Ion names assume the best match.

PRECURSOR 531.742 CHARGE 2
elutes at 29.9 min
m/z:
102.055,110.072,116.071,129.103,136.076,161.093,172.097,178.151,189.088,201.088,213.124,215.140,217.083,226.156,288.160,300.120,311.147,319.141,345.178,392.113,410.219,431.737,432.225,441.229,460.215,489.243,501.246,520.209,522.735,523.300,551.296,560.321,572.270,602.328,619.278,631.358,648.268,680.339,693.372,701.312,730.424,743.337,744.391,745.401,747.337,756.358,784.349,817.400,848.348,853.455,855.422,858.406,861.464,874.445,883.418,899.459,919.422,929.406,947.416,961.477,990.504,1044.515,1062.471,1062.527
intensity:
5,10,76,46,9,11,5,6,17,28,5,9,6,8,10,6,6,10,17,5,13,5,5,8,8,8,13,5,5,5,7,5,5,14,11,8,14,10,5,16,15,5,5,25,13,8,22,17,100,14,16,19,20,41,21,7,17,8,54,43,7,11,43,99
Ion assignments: immonium E (102.055), y1 (116.071), b2 (201.088), y2 (215.140), int. DEM(+15.99) (392.113), int. KDEM(+15.99) (520.209), p-18^2 (522.735), b5 (572.270), b6 (701.312), b7-64 (784.349), b7 (848.348), b8-64 (883.418), a8 (919.422), b8-18 (929.406), b8 (947.416)
Possible sequences:
  AEQKDEM(+15.99)VP (near certain, 99%)
Modifications: oxidation on M7
Chemical formula: C43H71N11O18S
Calculated mass: 1061.4699 Da
Explained intensity: 34%
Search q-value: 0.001

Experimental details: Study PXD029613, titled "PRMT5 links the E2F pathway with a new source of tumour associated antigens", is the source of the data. In terms of species, the sample is from Homo sapiens. Sample conditions: strain: HCT116; material: colon cancer cells. These are peptides measured without any protease digest. Mass spectrometer used: Orbitrap Fusion Lumos.